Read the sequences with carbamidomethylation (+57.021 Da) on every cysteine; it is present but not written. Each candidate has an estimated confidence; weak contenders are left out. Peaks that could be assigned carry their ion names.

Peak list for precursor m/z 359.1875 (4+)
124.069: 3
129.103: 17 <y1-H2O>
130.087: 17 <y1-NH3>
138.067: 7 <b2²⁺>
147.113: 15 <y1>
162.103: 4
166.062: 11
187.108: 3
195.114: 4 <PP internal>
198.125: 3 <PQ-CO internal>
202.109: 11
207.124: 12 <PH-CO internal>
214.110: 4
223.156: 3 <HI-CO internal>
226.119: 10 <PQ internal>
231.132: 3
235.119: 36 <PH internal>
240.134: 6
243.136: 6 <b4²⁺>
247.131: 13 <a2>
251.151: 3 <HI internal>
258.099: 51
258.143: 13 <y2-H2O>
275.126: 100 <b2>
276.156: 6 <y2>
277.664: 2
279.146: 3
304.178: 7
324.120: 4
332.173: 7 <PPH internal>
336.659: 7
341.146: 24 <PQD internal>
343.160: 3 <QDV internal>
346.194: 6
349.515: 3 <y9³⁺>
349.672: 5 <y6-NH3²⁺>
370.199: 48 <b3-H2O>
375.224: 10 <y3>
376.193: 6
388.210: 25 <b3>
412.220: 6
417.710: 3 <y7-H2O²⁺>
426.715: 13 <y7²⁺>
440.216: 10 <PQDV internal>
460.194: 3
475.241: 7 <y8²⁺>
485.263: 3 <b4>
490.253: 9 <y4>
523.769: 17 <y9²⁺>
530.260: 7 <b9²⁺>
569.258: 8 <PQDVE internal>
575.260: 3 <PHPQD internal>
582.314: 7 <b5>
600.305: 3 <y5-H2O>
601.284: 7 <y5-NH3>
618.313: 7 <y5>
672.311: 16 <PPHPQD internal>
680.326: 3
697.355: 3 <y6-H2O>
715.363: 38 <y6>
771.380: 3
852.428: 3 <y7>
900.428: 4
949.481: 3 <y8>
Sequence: HHIPPHPQDVEK
Reliability: near certain, 99%
Mods: none; Calculated mass: 1432.7211 Da; Bond coverage: 10 of 11; Organism: Homo sapiens; Order not shown by the fragments: none

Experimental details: The sample originates from Homo sapiens. HEK cell lysates AMPylated in vitro with HYPE variants and alkyne ATP probe, enrichment and tryptic digestion, LC-MS/MS on a Q Exactive. Experimental condition: method: LC-MS/MS Q Exactive. Note that fragmentation was by HCD.